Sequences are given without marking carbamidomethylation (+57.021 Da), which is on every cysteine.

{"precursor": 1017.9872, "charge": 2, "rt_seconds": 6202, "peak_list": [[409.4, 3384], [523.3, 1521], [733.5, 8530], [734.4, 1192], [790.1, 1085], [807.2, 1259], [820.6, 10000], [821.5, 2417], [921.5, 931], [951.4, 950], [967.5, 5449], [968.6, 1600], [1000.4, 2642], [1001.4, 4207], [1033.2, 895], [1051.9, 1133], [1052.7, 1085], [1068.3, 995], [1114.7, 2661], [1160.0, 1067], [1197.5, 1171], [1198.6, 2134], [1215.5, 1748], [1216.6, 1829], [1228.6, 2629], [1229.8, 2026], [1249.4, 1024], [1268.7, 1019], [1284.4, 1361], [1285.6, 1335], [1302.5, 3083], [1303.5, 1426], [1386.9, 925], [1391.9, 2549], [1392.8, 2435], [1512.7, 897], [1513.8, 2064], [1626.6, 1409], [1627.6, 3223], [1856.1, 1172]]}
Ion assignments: 409.4 is y(3) | 523.3 is y(4) | 733.5 is y(6) | 734.4 is y(6) 13C | 807.2 is b(7) | 820.6 is y(7) | 821.5 is y(7) 13C | 921.5 is b(8) | 967.5 is y(8) | 968.6 is y(8) 13C | 1068.3 is b(9) | 1114.7 is y(9) | 1197.5 is b(10)-H2O | 1198.6 is b(10)-NH3 | 1215.5 is b(10) | 1228.6 is y(10) | 1284.4 is b(11)-H2O | 1302.5 is b(11) | 1303.5 is b(11) 13C | 1391.9 is y(11) | 1392.8 is y(11) 13C | 1512.7 is b(13) | 1626.6 is b(14)
Peptide: ATENDIYNFFSPLNPMR[Label:13C(6)] (confidence 99%)
Mods: a heavy SILAC label on R17 | Calculated mass: 2033.9612 Da | Mass error: -0.7 ppm | Intensity explained: 69% | Bonds covered: 8 of 16 | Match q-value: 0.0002 | Source protein: Heterogeneous nuclear ribonucleoprotein H2 (Hnrnph2, P70333) | Protein positions: 300-316 | Taxon: Mus musculus

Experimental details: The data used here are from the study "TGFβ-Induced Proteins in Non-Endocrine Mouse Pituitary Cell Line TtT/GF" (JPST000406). Organism of origin: Mus musculus. Proteolysis was carried out with trypsin. The instrument was LTQ Orbitrap. Fragment masses are of low resolution, good to about 0.5 m/z.